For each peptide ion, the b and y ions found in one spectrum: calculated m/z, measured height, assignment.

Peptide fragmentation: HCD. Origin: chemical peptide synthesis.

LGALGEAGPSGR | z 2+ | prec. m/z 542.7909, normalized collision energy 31
171.113,28.1 b2 | 175.119,6.1 y1 | 232.140,1.4 y2 | 242.150,63.7 b3 | 319.172,1.4 y3 | 355.234,6.1 b4 | 412.255,2.3 b5 | 416.225,11.8 y4 |
422.220,7.5 y9++ | 457.738,2.2 y10++ | 473.247,38.0 y5 | 486.249,2.6 y11++ | 544.284,42.9 y6 | 612.335,3.0 b7 | 669.357,1.4 b8 | 673.326,20.7 y7 |
730.348,100.0 y8 | 843.432,22.2 y9 | 914.469,6.2 y10 | 971.490,13.0 y11

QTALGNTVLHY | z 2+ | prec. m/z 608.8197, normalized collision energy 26
182.081,6.4 y1 | 230.114,20.3 b2 | 301.151,9.1 b3 | 319.140,27.1 y2 | 414.235,5.6 b4 | 432.224,12.6 y3 | 458.748,9.6 y8++ | 494.267,2.5 y9++ |
518.283,7.7 b10++ | 531.293,9.0 y4 | 544.790,1.8 y10++ | 632.340,13.5 y5 | 746.383,15.1 y6 | 803.405,100.0 y7 | 916.489,28.8 y8 | 987.526,44.7 y9 |
1088.573,7.5 y10

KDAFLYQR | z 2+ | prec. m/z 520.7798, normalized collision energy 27
175.119,8.4 y1 | 244.129,15.6 b2 | 303.178,5.3 y2 | 315.166,9.0 b3 | 363.700,0.3 y5++ | 462.235,5.1 b4 | 466.241,26.7 y3 | 575.319,6.7 b5 |
579.325,31.4 y4 | 726.393,29.0 y5 | 738.382,2.7 b6 | 797.430,61.3 y6 | 866.441,2.5 b7 | 912.457,100.0 y7

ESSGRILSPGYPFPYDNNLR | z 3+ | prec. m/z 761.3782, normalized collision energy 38
175.119,16.2 y1 | 288.203,5.4 y2 | 402.246,3.0 y3 | 446.220,24.3 y7++ | 516.289,33.7 y4 | 517.237,6.7 b5 | 519.754,1.7 y8++ | 568.280,2.0 y9++ |
630.321,3.2 b6 | 631.316,18.7 y5 | 743.405,6.6 b7 | 794.379,27.0 y6 | 830.437,12.2 b8 | 891.432,100.0 y7 | 927.489,1.7 b9 | 984.511,36.1 b10 |
1033.526,2.4 y18++ | 1038.500,14.6 y8 | 1135.553,33.0 y9 | 1147.574,19.2 b11 | 1391.695,2.4 b13

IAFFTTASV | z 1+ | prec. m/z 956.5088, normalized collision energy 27
185.128,18.9 b2 | 332.197,100.0 b3 | 478.251,40.9 y5 | 479.265,30.7 b4 | 580.313,46.2 b5 | 625.319,36.9 y6 | 681.361,37.8 b6 | 752.398,58.3 b7 |
772.388,17.8 y7 | 839.430,30.6 b8

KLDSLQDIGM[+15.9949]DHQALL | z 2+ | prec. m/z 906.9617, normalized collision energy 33
132.102,5.3 y1 | 242.186,20.5 b2 | 245.186,9.1 y2 | 357.213,38.4 b3 | 557.329,23.1 b5 | 581.341,19.1 y5 | 685.324,33.4 b12++ | 696.367,8.7 y6 |
749.354,100.0 b13++ | 784.872,84.8 b14++ | 800.415,52.7 b7 | 841.414,21.8 b15++ | 900.424,22.9 y8 | 913.499,33.3 b8 | 970.520,6.0 b9 | 1013.508,12.1 y9 |
1128.535,11.1 y10 | 1232.583,10.4 b11 | 1369.642,10.0 b12